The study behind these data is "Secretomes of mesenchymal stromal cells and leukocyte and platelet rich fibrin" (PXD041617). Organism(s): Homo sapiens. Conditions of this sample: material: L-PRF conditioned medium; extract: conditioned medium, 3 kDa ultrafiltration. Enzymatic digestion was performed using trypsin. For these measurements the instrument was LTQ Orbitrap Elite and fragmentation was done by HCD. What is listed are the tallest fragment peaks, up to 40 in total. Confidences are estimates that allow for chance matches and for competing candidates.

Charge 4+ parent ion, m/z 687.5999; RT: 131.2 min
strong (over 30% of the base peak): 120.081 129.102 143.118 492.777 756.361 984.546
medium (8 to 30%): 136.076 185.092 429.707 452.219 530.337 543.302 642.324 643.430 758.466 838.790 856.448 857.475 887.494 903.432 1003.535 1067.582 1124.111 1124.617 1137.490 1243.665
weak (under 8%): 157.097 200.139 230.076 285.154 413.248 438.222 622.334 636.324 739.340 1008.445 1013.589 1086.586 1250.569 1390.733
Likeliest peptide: unassigned